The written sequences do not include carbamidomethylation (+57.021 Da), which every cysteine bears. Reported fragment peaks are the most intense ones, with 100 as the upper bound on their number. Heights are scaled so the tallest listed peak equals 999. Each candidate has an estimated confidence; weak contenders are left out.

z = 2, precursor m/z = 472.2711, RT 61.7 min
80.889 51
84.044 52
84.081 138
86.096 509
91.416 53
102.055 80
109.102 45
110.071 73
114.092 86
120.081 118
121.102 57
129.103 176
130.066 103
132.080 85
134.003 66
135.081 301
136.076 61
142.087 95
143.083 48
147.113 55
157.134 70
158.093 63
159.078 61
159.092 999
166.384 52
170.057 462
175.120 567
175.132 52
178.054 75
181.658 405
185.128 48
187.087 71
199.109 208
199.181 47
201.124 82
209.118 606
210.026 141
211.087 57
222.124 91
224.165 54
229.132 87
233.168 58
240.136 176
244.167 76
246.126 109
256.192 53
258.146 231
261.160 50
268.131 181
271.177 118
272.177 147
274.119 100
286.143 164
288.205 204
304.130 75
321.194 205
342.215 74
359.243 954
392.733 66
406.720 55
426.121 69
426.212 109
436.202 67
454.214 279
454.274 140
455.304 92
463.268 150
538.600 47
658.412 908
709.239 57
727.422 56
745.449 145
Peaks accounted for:
- 86.096: imm(L/I)
- 114.092: a1
- 142.087: b1
- 158.093: y1-NH3
- 159.092: imm(W)
- 175.120: y1
- 199.109: b2
- 246.126: internal SW-CO
- 258.146: a3
- 268.131: b3-H2O
- 271.177: y2-NH3
- 274.119: internal SW
- 286.143: b3
- 288.205: y2
- 321.194: y5-NH3++
- 342.215: y3-NH3
- 359.243: y3
- 392.733: y7-H2O++
- 454.214: b4-H2O
- 455.304: y4-NH3
- 463.268: precursor-H2O++
- 658.412: y5
- 727.422: y6-H2O
- 745.449: y6
Peptide: [+27.9949]-LGSWLAIR
Reliability: 0.90
Close rivals: none
Calculated monoisotopic mass: 942.5287 Da
Mass error: -1.1 ppm
Matched intensity: 56%
Bond coverage: 6 of 7
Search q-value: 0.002
From protein: Tight junction protein 1 (Tjp1, P39447)
Location: 554-561
Neutral mass: 942.528 Da

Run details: The sample material stems from Mus musculus. Sample details: material: keratinocytes; genotype: Cre-inducible TurboID-MAP3K1 transgenic. Digestion of the proteins employed trypsin. Peptides were fragmented with HCD and the spectra were recorded on Orbitrap Eclipse.